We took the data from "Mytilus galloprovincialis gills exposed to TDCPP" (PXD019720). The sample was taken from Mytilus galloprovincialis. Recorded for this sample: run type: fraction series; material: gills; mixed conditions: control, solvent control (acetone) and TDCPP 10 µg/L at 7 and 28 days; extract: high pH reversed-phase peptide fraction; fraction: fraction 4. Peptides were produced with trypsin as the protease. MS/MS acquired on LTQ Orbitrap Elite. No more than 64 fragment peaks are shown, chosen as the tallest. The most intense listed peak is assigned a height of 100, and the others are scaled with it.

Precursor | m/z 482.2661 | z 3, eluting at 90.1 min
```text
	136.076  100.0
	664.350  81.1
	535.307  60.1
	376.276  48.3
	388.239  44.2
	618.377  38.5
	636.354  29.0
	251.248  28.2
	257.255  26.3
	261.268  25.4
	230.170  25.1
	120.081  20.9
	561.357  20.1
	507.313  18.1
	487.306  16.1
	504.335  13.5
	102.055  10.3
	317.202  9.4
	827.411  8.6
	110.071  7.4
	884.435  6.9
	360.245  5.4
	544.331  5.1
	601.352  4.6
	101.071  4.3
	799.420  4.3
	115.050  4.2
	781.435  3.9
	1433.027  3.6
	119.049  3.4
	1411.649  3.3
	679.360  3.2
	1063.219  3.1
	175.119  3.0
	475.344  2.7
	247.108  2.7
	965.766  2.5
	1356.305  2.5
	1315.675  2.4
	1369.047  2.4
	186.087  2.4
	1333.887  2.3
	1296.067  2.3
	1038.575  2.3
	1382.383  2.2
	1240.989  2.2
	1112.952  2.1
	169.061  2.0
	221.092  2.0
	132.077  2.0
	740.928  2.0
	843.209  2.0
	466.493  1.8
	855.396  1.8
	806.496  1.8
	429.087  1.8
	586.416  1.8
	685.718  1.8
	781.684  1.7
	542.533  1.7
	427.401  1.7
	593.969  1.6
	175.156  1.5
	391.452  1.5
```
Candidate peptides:
- [TMT6plex]-SAFEYGGQK[TMT6plex] (confident)
Theoretical neutral mass: 1443.7764 Da; Mass error: +0.1 ppm; Share of listed intensity explained: 78%; Protein: Multifunctional fusion protein (MGAL_10B087432, A0A8B6HF71); Taxon: Mytilus galloprovincialis; Neutral mass: 1443.776 Da
Fragment ions: 101.07: imm. Q, 102.06: imm. E, 115.05: int. GG, 120.08: imm. F, 136.08: imm. Y, 186.09: int. GQ, 221.09: int. YG, 230.17: whole tag, 317.20: b1, 360.25: a2, 376.28: y1, 388.24: b2, 487.31: y2-NH3, 504.34: y2, 507.31: a3, 535.31: b3, 544.33: y3-NH3, 561.36: y3, 601.35: y4-NH3, 618.38: y4, 636.35: a4, 664.35: b4, 781.44: y5, 799.42: a5, 827.41: b5, 884.44: b6